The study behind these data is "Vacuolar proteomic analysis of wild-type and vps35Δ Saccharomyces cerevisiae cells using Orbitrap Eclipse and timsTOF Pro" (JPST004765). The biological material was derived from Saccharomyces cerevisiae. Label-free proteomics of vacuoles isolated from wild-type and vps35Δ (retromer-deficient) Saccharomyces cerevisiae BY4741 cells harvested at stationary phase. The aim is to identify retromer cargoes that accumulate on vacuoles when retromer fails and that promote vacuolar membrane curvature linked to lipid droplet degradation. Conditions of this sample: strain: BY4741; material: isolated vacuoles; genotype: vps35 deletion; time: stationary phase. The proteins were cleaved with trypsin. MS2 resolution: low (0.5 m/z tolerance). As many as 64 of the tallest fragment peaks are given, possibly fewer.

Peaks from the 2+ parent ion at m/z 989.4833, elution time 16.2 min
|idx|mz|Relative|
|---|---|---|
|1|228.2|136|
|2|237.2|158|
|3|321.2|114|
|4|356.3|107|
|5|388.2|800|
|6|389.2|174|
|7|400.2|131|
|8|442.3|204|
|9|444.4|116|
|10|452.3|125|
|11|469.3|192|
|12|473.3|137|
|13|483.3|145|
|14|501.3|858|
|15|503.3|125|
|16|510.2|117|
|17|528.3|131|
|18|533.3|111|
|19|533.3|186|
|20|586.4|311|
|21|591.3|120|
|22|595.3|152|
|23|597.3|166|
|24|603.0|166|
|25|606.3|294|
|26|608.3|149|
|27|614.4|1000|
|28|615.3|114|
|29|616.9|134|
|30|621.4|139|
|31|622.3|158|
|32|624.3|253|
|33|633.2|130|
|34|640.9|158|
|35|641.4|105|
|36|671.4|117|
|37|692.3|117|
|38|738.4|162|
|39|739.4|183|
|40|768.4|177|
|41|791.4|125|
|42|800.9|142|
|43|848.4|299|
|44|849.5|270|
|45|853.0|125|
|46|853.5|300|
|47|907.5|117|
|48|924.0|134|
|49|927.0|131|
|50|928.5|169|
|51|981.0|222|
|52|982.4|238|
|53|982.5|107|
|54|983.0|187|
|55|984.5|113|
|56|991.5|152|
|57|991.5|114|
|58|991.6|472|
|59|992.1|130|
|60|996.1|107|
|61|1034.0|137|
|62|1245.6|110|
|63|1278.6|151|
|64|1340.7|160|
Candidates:
1. C[Carbamidomethyl]LNLISDSNINNSSVAEK	strong
Mods: carbamidomethylation on C1
Molecular formula: C80H136N24O32S
Calculated mass: 1976.9473 Da
Precursor mass error: +2.4 ppm
Bonds covered: 6 of 17
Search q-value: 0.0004
Protein match: SWI/SNF complex subunit SWI3 (SWI3, P32591)
Residues: 743-760
Organism: Saccharomyces cerevisiae
Fragment annotation:
| m/z | ion |
|---|---|
| 388.2 | b3 |
| 389.2 | b3 isotope |
| 473.3 | a4 |
| 483.3 | b4-H2O |
| 501.3 | b4 |
| 533.3 | y5 |
| 586.4 | a5 |
| 597.3 | b5-NH3 |
| 614.4 | b5 |
| 615.3 | b5 isotope |
| 739.4 | y14 2+ |
| 848.4 | y8 |
| 853.0 | y16 2+ |
| 1340.7 | b12-H2O |